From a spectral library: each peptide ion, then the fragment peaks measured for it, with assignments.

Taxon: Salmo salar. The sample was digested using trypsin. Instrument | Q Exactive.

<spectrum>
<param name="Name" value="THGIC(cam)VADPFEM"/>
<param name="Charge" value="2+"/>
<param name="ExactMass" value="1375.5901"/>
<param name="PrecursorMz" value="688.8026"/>
<ms2>
<pt mz="150.0582" height="251" label="y(1)"/>
<pt mz="210.0255" height="739"/>
<pt mz="217.1338" height="430" label="int PF-CO"/>
<pt mz="239.1144" height="224" label="b(2)"/>
<pt mz="245.1290" height="297" label="int PF"/>
<pt mz="261.0905" height="569" label="y(2)-H2O"/>
<pt mz="296.1354" height="305" label="b(3)"/>
<pt mz="310.1761" height="57"/>
<pt mz="331.1425" height="63" label="int GIC(cam)"/>
<pt mz="371.2562" height="118"/>
<pt mz="374.1711" height="346" label="int PFE"/>
<pt mz="380.1924" height="121"/>
<pt mz="409.2190" height="224" label="b(4)"/>
<pt mz="427.6950" height="118" label="b(8)++"/>
<pt mz="446.1703" height="122" label="int C(cam)VAD"/>
<pt mz="478.2429" height="37"/>
<pt mz="523.2249" height="162" label="y(4)"/>
<pt mz="541.2535" height="50" label="a(5)"/>
<pt mz="569.2473" height="225" label="b(5)"/>
<pt mz="577.3146" height="49"/>
<pt mz="578.2574" height="51"/>
<pt mz="616.2742" height="41"/>
<pt mz="668.3164" height="266" label="b(6)"/>
<pt mz="695.3404" height="56"/>
<pt mz="721.3504" height="45" label="b(7)-H2O"/>
<pt mz="739.3639" height="194" label="b(7)"/>
<pt mz="753.3386" height="97"/>
<pt mz="808.3750" height="42"/>
<pt mz="810.3651" height="140"/>
<pt mz="836.3665" height="49" label="b(8)-H2O"/>
<pt mz="854.3829" height="999" label="b(8)"/>
<pt mz="881.3957" height="154"/>
<pt mz="890.4083" height="56"/>
<pt mz="911.4800" height="38"/>
<pt mz="951.4395" height="43" label="b(9)"/>
<pt mz="989.4062" height="42"/>
<pt mz="1031.5204" height="50"/>
<pt mz="1098.5033" height="152" label="b(10)"/>
</ms2>
</spectrum>
ID confidence: very strong, 99%

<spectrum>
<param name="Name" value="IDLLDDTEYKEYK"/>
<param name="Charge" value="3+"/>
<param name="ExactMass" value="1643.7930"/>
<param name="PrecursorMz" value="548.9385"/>
<ms2>
<pt mz="157.1333" height="52"/>
<pt mz="183.1128" height="287"/>
<pt mz="199.1805" height="292" label="int LL-CO"/>
<pt mz="201.1232" height="999" label="a(2)"/>
<pt mz="210.0247" height="53"/>
<pt mz="214.1180" height="53"/>
<pt mz="217.0815" height="59" label="int DT"/>
<pt mz="227.1749" height="68" label="int LL"/>
<pt mz="229.1181" height="750" label="b(2)"/>
<pt mz="292.1656" height="169" label="y(2)-H2O"/>
<pt mz="296.1973" height="72"/>
<pt mz="310.1758" height="332" label="y(2)"/>
<pt mz="314.0988" height="54" label="int DDT-H2O"/>
<pt mz="328.1135" height="46" label="int DTE-H2O"/>
<pt mz="332.1086" height="54" label="int DDT"/>
<pt mz="342.2022" height="117" label="b(3)"/>
<pt mz="346.1239" height="56" label="int DTE"/>
<pt mz="394.1605" height="22" label="int TEY"/>
<pt mz="403.1962" height="56"/>
<pt mz="421.2068" height="251" label="y(3)-H2O"/>
<pt mz="439.2181" height="126" label="y(3)"/>
<pt mz="443.1410" height="110"/>
<pt mz="449.2051" height="23"/>
<pt mz="457.2288" height="15" label="int DLLD"/>
<pt mz="461.1486" height="83" label="int DDTE"/>
<pt mz="480.7360" height="65" label="y(7)++"/>
<pt mz="509.1893" height="23" label="int DTEY"/>
<pt mz="532.2310" height="20"/>
<pt mz="538.2499" height="63" label="y(8)++"/>
<pt mz="567.3131" height="151" label="y(4)"/>
<pt mz="586.7596" height="40" label="y(9)-H2O++"/>
<pt mz="595.7657" height="121" label="y(9)++"/>
<pt mz="624.2142" height="55"/>
<pt mz="651.2915" height="70"/>
<pt mz="652.2949" height="116"/>
<pt mz="708.8442" height="39" label="y(11)++"/>
<pt mz="730.3775" height="261" label="y(5)"/>
<pt mz="748.3298" height="18"/>
<pt mz="766.3265" height="67"/>
<pt mz="772.3397" height="57"/>
<pt mz="783.3997" height="19"/>
<pt mz="841.4095" height="21" label="y(6)-H2O"/>
<pt mz="859.4163" height="147" label="y(6)"/>
<pt mz="863.3389" height="70"/>
<pt mz="871.4084" height="83"/>
<pt mz="881.3497" height="150"/>
<pt mz="929.3957" height="17"/>
<pt mz="960.4675" height="159" label="y(7)"/>
<pt mz="976.4353" height="21"/>
<pt mz="994.4530" height="68"/>
<pt mz="1044.4159" height="70"/>
<pt mz="1057.4857" height="19" label="y(8)-H2O"/>
<pt mz="1062.4053" height="14"/>
<pt mz="1075.4969" height="198" label="y(8)"/>
<pt mz="1157.4978" height="18"/>
<pt mz="1172.5068" height="62" label="y(9)-H2O"/>
<pt mz="1173.5122" height="67" label="y(9)-H2O iso1"/>
<pt mz="1190.5200" height="405" label="y(9)"/>
<pt mz="1285.5813" height="18" label="y(10)-H2O"/>
<pt mz="1303.6124" height="91" label="y(10)"/>
<pt mz="1304.5986" height="137"/>
<pt mz="1315.1514" height="13"/>
</ms2>
</spectrum>
ID confidence: very strong, 99%

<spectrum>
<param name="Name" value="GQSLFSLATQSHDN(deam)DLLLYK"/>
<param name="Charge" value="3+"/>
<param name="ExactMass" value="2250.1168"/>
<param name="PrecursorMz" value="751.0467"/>
<ms2>
<pt mz="169.0603" height="593" label="b(2)-NH3"/>
<pt mz="173.1280" height="999"/>
<pt mz="183.1489" height="455"/>
<pt mz="186.0873" height="764" label="b(2)"/>
<pt mz="191.1176" height="522"/>
<pt mz="201.1232" height="690"/>
<pt mz="210.0248" height="835"/>
<pt mz="229.1180" height="411"/>
<pt mz="255.1083" height="730" label="b(3)-H2O"/>
<pt mz="273.1180" height="377" label="b(3)"/>
<pt mz="288.1321" height="289"/>
<pt mz="306.1442" height="207"/>
<pt mz="310.1753" height="880" label="y(2)"/>
<pt mz="323.1713" height="403"/>
<pt mz="330.1801" height="287"/>
<pt mz="341.1811" height="242"/>
<pt mz="359.1185" height="203"/>
<pt mz="360.1584" height="240"/>
<pt mz="423.2588" height="416" label="y(3)"/>
<pt mz="439.2271" height="90"/>
<pt mz="442.2677" height="75"/>
<pt mz="516.3130" height="178"/>
<pt mz="536.3449" height="71" label="y(4)"/>
<pt mz="576.2756" height="208"/>
<pt mz="614.3485" height="284"/>
<pt mz="615.3824" height="455"/>
<pt mz="649.4264" height="247" label="y(5)"/>
<pt mz="661.3773" height="527"/>
<pt mz="684.3923" height="174"/>
<pt mz="700.3268" height="74"/>
<pt mz="724.3611" height="176" label="y(12)++"/>
<pt mz="724.8621" height="191" label="y(12)++ iso1"/>
<pt mz="728.4655" height="167"/>
<pt mz="734.3445" height="270"/>
<pt mz="759.8728" height="167" label="y(13)++"/>
<pt mz="760.3768" height="204" label="y(13)++ iso1"/>
<pt mz="764.4557" height="223" label="y(6)"/>
<pt mz="797.9357" height="165"/>
<pt mz="825.5185" height="924"/>
<pt mz="834.3660" height="172"/>
<pt mz="860.4335" height="266"/>
<pt mz="879.4766" height="273" label="y(7)"/>
<pt mz="897.4236" height="242"/>
<pt mz="933.4576" height="340" label="y(16)++"/>
<pt mz="956.5597" height="375"/>
<pt mz="991.0591" height="601"/>
<pt mz="994.5071" height="325" label="y(8)"/>
<pt mz="1038.5717" height="187"/>
<pt mz="1048.4412" height="291"/>
<pt mz="1069.6604" height="296"/>
<pt mz="1111.6125" height="204"/>
<pt mz="1131.5697" height="205" label="y(9)"/>
<pt mz="1141.4941" height="92"/>
<pt mz="1169.6417" height="259"/>
<pt mz="1183.5250" height="89"/>
<pt mz="1210.6067" height="158"/>
<pt mz="1218.6055" height="405" label="y(10)"/>
<pt mz="1298.7893" height="154"/>
<pt mz="1330.6147" height="85"/>
<pt mz="1406.7245" height="177"/>
<pt mz="1409.6901" height="73"/>
<pt mz="1447.6970" height="88" label="y(12)"/>
<pt mz="1519.7512" height="144"/>
<pt mz="1556.7500" height="152"/>
</ms2>
</spectrum>
ID confidence: very strong, 99%